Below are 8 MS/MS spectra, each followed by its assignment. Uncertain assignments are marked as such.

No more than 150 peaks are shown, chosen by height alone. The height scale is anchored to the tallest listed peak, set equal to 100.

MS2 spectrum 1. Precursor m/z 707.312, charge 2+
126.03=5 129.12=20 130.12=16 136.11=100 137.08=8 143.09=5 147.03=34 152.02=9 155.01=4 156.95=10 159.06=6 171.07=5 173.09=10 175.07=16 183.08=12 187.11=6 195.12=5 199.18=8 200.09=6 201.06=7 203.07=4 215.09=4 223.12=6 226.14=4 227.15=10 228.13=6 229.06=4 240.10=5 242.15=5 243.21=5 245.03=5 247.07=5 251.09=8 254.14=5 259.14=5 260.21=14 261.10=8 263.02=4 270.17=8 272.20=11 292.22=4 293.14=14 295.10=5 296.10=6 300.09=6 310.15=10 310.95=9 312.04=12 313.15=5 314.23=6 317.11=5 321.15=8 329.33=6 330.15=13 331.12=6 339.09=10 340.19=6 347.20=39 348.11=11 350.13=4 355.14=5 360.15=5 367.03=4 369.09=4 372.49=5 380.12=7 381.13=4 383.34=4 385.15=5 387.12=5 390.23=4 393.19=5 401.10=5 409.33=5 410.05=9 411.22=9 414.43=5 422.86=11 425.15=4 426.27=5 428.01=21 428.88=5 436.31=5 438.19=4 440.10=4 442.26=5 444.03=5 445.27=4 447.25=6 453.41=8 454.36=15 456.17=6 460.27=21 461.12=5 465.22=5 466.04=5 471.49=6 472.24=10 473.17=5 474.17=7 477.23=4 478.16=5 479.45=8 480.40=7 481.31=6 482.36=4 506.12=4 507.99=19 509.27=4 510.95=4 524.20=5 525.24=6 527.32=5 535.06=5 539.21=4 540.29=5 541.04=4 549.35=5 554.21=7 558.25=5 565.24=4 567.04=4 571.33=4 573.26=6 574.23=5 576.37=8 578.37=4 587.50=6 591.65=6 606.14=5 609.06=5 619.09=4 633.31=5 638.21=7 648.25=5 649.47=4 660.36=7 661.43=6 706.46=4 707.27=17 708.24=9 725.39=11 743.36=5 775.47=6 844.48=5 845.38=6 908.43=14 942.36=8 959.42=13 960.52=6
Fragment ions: 129.12: y1-H2O, 147.03: y1, 183.08: b2, 260.21: y2, 270.17: b3, 330.15: y3-NH3, 339.09: b4-H2O, 347.20: y3, 422.86: y8-H3PO4²⁺, 460.27: y4, 461.12: y4+i, 472.24: b5, 775.47: y7, 844.48: y8-H3PO4, 959.42: y9-H3PO4, 960.52: y9-H3PO4+i
Top hit: [Ammonia-loss]-QASSDS[Phospho]DSILSLK
Probability correct: 0.85
Other contenders: [Ammonia-loss]-QASS[Phospho]DSDSILSLK (0.10)
Localization is not certain.
Molecular formula: C55H93N14O27P; Explained intensity: 19%; Bond coverage: 8 of 12; Order taken from the database: Q1-A2, S4-D5, D7-I9

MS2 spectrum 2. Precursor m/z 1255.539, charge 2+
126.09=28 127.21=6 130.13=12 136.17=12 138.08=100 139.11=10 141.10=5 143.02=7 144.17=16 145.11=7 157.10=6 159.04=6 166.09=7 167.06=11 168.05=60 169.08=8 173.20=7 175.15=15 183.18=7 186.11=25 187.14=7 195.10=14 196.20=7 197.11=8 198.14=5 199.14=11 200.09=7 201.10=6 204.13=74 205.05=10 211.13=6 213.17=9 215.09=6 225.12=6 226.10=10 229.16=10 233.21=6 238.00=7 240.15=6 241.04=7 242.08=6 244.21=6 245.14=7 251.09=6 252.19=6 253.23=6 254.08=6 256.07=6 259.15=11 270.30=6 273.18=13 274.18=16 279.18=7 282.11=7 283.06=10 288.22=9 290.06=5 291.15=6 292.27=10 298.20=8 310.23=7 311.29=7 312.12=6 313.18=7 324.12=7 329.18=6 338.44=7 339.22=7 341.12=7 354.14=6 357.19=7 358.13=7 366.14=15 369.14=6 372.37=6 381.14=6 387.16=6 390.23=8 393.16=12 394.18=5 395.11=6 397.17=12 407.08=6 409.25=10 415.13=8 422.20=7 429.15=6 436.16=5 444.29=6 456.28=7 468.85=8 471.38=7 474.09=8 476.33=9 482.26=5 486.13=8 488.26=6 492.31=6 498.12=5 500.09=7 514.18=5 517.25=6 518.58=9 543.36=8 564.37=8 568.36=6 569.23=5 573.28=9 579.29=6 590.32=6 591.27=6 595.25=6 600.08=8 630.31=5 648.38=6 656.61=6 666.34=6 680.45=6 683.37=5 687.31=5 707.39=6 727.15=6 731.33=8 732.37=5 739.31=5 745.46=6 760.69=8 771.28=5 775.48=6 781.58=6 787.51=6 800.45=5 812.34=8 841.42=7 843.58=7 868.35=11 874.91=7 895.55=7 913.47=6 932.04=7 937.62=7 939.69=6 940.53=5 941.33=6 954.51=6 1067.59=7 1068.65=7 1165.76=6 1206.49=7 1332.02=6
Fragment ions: no assignments
Top hit: no reliable match

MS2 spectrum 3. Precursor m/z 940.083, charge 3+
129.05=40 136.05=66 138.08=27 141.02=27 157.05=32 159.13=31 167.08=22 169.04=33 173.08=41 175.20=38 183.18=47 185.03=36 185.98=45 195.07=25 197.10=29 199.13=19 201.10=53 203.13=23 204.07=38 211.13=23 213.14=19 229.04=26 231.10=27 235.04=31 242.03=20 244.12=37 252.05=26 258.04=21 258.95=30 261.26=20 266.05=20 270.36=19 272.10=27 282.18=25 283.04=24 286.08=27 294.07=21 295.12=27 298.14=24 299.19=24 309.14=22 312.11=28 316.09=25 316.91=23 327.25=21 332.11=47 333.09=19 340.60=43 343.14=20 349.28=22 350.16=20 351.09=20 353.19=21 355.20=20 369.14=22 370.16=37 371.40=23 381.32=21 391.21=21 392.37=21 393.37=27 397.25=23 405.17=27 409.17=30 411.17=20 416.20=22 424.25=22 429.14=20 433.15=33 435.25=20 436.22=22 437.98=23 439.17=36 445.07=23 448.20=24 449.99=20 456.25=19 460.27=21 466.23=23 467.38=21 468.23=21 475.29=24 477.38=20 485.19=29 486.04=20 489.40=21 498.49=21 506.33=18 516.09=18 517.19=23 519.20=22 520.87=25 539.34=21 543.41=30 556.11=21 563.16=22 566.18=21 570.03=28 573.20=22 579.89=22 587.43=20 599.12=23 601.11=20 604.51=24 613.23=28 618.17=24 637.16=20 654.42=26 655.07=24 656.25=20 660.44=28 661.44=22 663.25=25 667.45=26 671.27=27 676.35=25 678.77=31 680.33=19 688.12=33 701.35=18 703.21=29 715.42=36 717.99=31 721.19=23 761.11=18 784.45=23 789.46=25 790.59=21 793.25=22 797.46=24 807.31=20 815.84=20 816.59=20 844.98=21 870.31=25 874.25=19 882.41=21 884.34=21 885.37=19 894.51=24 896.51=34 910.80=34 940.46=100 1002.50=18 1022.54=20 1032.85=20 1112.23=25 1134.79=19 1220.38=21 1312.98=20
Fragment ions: no assignments
Top hit: no peptide assigned

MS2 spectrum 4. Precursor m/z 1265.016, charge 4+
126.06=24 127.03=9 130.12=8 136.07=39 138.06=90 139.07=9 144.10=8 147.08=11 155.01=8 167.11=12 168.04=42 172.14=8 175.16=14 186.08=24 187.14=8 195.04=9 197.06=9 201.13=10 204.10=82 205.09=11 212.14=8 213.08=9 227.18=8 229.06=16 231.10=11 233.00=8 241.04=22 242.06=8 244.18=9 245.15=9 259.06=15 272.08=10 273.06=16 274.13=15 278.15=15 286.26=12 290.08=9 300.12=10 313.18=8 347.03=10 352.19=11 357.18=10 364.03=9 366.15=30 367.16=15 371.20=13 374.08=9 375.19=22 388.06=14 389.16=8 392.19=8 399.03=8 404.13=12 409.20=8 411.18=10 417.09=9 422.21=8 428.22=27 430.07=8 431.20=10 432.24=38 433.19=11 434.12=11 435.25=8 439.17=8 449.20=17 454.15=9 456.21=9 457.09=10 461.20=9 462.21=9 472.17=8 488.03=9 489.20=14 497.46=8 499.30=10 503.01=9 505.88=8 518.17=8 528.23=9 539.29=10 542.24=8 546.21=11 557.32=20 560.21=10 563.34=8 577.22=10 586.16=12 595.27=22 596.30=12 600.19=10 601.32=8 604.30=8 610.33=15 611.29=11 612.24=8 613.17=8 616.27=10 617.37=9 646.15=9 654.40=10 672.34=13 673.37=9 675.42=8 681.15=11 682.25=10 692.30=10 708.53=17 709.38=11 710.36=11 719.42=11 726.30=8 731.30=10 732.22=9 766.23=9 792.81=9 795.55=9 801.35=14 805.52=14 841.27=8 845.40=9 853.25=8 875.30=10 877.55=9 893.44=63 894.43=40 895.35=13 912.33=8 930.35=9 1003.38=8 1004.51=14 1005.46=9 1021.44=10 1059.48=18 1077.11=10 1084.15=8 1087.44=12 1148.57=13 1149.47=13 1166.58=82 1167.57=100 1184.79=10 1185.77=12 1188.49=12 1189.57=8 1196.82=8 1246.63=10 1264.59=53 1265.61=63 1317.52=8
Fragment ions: no assignments
Top hit: unknown

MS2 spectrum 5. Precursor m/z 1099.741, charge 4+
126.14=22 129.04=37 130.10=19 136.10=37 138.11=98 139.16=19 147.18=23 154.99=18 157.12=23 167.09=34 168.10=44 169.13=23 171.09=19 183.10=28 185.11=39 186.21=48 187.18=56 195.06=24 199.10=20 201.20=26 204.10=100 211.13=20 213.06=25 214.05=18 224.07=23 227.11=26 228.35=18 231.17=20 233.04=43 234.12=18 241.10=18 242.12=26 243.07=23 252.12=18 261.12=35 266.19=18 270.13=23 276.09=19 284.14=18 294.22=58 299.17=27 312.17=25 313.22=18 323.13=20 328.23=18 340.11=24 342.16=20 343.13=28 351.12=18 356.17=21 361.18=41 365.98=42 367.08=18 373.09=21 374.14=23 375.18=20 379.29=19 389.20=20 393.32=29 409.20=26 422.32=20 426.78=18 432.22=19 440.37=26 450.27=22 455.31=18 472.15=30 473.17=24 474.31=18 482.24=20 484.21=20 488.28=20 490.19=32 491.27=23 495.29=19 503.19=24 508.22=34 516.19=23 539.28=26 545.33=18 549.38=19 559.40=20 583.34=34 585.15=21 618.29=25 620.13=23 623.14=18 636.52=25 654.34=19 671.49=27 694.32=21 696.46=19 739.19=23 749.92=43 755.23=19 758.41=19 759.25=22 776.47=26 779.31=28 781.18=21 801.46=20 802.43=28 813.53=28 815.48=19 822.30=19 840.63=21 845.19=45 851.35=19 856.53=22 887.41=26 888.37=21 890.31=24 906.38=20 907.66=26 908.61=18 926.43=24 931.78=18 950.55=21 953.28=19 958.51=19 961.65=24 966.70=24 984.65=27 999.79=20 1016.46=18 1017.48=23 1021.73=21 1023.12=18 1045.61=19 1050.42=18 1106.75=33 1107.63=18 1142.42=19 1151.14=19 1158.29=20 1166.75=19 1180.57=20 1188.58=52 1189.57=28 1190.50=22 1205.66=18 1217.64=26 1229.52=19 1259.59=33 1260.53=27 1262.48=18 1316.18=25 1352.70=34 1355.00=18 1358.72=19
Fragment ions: no assignments
Top hit: no confident match

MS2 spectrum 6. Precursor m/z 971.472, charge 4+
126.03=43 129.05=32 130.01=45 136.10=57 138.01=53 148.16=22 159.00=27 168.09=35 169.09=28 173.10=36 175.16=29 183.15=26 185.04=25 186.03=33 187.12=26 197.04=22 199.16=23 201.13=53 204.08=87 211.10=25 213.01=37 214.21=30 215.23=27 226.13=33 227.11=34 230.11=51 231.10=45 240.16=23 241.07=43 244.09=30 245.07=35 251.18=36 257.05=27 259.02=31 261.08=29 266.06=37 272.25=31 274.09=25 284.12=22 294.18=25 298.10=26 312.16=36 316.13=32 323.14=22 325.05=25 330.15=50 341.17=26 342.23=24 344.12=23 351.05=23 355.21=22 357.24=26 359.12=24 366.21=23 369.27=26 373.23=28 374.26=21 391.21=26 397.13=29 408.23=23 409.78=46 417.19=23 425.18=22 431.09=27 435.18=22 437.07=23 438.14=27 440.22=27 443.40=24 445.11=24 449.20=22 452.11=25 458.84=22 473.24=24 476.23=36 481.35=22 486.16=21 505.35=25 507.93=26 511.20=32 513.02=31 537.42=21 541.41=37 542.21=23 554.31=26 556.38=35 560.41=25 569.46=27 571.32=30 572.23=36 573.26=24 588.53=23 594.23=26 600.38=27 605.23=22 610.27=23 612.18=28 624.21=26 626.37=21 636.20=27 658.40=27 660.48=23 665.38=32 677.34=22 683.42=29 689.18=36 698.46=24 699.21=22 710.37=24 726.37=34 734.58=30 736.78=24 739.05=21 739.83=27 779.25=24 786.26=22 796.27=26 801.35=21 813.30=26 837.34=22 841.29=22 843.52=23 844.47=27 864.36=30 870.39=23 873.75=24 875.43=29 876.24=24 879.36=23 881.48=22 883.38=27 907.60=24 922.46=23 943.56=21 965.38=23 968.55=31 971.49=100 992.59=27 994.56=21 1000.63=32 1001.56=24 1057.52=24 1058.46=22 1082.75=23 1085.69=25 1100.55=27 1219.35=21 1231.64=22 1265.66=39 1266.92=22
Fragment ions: no assignments
Top hit: unknown

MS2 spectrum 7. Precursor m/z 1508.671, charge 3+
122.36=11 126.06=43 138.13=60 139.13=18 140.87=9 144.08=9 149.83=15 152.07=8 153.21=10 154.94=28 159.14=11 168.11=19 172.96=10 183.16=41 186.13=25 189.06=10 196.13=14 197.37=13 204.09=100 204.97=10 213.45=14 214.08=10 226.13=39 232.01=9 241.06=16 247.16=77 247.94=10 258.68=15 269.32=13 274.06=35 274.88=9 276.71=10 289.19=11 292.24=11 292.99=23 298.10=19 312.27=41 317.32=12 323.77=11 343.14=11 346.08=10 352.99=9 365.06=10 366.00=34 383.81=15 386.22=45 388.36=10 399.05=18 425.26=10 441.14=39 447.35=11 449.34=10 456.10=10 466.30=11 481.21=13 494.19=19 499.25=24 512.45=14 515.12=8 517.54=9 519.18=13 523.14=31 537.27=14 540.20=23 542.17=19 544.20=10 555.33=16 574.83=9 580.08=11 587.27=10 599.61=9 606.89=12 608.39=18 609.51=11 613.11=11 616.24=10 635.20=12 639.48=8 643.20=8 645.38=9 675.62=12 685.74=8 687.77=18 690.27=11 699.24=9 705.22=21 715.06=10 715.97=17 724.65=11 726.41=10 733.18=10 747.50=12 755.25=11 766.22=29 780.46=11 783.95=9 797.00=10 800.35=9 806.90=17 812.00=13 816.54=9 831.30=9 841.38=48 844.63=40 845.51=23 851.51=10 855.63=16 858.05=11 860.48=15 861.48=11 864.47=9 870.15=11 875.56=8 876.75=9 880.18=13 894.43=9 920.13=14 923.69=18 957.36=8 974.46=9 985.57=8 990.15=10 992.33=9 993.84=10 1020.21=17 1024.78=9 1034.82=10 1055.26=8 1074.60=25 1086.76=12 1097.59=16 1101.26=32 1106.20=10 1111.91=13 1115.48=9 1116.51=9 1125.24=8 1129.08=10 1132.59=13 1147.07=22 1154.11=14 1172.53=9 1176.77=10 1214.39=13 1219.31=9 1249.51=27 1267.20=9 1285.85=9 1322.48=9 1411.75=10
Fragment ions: no assignments
Top hit: unassigned

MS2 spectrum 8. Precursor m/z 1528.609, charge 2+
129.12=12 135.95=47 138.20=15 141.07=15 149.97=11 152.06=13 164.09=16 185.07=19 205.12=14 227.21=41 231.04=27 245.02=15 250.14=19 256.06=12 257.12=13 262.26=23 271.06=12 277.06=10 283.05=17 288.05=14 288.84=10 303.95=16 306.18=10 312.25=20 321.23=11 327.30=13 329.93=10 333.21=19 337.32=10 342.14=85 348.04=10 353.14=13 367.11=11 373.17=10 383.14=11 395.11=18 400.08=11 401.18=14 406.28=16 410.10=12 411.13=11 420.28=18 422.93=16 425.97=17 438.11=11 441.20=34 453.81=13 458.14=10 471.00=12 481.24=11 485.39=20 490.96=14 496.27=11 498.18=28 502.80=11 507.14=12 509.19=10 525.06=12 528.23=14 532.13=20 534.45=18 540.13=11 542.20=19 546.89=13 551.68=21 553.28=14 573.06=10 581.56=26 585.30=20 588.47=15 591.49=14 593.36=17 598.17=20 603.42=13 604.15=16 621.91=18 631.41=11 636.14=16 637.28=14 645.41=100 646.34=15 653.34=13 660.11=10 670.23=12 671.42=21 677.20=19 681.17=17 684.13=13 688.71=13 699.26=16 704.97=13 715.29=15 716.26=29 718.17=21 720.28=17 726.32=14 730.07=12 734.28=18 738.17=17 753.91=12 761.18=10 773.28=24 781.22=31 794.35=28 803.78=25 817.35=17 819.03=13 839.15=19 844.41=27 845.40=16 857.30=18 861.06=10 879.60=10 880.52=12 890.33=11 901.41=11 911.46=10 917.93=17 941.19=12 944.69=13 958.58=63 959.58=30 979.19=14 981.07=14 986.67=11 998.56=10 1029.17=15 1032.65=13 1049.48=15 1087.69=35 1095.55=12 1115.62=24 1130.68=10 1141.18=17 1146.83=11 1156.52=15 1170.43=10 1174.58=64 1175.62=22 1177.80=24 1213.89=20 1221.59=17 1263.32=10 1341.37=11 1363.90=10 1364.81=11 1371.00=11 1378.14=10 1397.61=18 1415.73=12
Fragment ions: no assignments
Top hit: unassigned

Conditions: Sample organism: Mus musculus. These spectra were measured on Orbitrap Fusion Lumos. Fragment m/z values are accurate only to about 0.5.